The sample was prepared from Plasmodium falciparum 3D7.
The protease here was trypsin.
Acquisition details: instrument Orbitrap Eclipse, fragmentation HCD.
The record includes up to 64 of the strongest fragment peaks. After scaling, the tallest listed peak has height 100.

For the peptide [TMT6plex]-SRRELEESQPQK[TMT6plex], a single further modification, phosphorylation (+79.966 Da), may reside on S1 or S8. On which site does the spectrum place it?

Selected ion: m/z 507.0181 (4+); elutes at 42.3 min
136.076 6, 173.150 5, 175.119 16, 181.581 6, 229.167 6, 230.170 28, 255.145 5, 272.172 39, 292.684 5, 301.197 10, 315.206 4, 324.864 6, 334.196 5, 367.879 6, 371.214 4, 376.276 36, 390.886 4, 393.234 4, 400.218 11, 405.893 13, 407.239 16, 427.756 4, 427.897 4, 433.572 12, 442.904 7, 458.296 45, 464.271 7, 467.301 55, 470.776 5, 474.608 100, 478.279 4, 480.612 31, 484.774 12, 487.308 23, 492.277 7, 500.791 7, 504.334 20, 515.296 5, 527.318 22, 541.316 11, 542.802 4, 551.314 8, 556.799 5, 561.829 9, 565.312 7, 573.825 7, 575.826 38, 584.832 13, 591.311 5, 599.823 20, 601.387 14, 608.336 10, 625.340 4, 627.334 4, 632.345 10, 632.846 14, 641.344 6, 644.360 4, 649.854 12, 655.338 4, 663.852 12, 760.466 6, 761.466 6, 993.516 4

A modification at S8 accounts for b6+++ at 334.196, b6++ at 500.791 and b7++ at 565.312, whereas one at S1 does not. Site = S8; peptide = [TMT6plex]-SRRELEES[Phospho]QPQK[TMT6plex].

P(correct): 99%
Labelled peaks: 376.276 (y1) | 504.334 (y2) | 601.387 (y3) | 301.197 (y3++) | 315.206 (b3++) | 500.791 (b6++) | 334.196 (b6+++) | 565.312 (b7++) | 487.308 (y2-NH3) | 292.684 (y3-NH3++) | 371.214 (b4-NH3++) | 427.756 (b5-NH3++) | 492.277 (b6-NH3++) | 556.799 (b7-NH3++) | 599.823 (b8-H3PO4++) | 663.852 (b9-H3PO4++) | 230.170 (whole tag)